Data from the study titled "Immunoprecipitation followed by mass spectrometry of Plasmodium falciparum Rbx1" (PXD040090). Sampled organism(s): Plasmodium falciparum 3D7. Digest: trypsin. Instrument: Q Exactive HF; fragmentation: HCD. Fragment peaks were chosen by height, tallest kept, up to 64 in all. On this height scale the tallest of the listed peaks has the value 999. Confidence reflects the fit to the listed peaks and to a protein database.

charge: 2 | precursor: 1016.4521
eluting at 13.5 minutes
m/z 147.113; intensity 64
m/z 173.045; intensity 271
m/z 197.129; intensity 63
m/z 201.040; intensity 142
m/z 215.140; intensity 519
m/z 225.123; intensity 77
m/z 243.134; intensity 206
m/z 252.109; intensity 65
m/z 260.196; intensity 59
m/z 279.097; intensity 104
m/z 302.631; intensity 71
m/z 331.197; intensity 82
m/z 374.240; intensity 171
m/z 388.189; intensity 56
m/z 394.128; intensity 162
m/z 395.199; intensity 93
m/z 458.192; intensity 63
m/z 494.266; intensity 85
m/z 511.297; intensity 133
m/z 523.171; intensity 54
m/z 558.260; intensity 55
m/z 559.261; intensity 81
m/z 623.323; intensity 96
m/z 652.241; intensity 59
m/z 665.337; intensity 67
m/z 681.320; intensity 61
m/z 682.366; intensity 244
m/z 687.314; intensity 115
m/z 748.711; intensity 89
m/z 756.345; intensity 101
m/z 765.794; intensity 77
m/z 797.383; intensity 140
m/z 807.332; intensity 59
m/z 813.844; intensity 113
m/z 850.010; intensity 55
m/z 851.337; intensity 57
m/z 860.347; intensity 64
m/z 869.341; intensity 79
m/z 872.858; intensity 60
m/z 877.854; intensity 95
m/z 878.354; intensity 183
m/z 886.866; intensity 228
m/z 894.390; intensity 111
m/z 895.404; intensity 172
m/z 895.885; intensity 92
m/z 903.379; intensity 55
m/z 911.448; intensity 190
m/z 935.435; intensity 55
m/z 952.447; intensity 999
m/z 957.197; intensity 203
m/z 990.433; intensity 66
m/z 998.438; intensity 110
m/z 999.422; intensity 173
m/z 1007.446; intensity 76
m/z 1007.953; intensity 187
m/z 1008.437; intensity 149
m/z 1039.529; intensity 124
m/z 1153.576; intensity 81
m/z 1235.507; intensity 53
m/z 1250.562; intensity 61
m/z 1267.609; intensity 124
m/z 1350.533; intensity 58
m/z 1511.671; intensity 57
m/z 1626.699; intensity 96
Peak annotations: 215.140 a2; 682.366 y6; 886.866 b15(2+); 243.134 b2; 911.448 y8; 1007.953 parent-NH3(2+); 878.354 b15-NH3(2+); 895.404 y15(2+); 374.240 y3; 797.383 y7; 511.297 y4; 1267.609 y11; 1039.529 y9; 813.844 y14(2+); 894.390 y8-NH3; 279.097 YD internal; 756.345 y13(2+); 1626.699 y14; 877.854 b15-H2O(2+); 494.266 y4-NH3; 1153.576 y10; 225.123 b2-H2O; 1007.446 parent-H2O(2+); 665.337 y6-NH3; 252.109 NH internal; 147.113 y1; 1250.562 y11-NH3; 260.196 y2; 1350.533 b11; 1511.671 y13; 388.189 b3-H2O; 1235.507 b10
Candidate sequences: {"EIYDDENNKNDGNHNIK": "99%"}
Molecular formula: C83H126N26O34; Explained intensity: 51%; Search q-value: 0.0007; Species: Plasmodium falciparum; Observed mass: 2030.890 Da; Residues whose order the peaks leave open: E1-I2, D5-E6, G12-N13